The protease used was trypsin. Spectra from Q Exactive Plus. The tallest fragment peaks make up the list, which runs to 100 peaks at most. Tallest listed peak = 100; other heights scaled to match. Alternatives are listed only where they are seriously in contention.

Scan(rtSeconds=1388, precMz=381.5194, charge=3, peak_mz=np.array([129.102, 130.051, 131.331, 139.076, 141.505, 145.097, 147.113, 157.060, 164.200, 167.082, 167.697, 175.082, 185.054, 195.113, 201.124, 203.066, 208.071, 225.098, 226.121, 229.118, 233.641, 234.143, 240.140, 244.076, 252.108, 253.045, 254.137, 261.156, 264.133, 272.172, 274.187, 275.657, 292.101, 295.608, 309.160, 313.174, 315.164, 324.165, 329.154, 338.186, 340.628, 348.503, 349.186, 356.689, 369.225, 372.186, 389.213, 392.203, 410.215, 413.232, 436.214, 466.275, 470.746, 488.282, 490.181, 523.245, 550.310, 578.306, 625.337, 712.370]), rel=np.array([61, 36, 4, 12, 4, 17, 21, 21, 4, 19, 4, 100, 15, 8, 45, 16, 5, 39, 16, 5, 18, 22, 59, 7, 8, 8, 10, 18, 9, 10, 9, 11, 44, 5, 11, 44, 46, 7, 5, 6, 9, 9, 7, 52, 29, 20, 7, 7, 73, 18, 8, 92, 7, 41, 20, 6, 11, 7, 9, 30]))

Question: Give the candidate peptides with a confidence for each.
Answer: DSDLSHVQNK
P(correct): 99%
Could also be: none

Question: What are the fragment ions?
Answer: 147.11 y(1), 261.16 y(2), 389.21 y(3), 195.11 y(3)++, 488.28 y(4), 625.34 y(5), 313.17 y(5)++, 712.37 y(6), 356.69 y(6)++, 413.23 y(7)++, 470.75 y(8)++, 203.07 b(2), 129.10 y(1)-H2O, 372.19 y(3)-NH3, 185.05 b(2)-H2O, 324.17 internal SHV

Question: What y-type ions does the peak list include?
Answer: y1, y2, y3, y4, y5, y6, y7 and y8.

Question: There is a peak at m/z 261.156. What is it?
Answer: The peak at m/z 261.156 is the ion y(2), which here means the last 2 residues (NK), charge 1+.